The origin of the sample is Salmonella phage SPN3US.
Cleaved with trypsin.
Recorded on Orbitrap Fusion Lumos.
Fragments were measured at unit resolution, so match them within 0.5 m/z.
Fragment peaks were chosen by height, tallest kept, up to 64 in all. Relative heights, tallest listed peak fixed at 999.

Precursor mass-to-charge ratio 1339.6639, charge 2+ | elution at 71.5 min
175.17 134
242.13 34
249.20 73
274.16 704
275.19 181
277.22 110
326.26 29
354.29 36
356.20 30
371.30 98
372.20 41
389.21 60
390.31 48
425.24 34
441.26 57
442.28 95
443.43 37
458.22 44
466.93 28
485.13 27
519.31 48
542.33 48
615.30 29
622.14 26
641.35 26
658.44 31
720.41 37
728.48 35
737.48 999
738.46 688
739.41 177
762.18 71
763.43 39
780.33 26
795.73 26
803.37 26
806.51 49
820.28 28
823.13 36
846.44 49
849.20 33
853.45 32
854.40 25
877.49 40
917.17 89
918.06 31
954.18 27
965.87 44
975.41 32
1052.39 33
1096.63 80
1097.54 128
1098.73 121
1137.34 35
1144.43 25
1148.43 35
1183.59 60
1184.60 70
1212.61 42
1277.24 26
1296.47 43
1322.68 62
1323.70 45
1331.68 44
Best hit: IYIQNVDHC[Carbamidomethyl]NTHSPFDPVVAPVR
Estimated confidence: high, 90%
Runners-up: none
Modified residues: carbamidomethylation on C9
Monoisotopic mass: 2677.3071 Da
Explained intensity: 48%
Bonds covered: 9 of 22
Observed mass: 2677.313 Da
Residues the ladder does not order: I1-Y2, I3-D7, H8-H12, P14-D16, P17-V19
Identified fragments:
ion	m/z
y_1	175.17
y_2	274.16
y_3	371.30
y_4	442.28
y_7	737.48
y_10	1096.63
y_11	1183.59
y_16 2+	917.17
b_2	277.22
b_7	846.44
y_3-NH3	354.29
y_4-NH3	425.24
y_7-NH3	720.41
b_5-NH3	615.30
a_2	249.20
y_4 iso1	443.43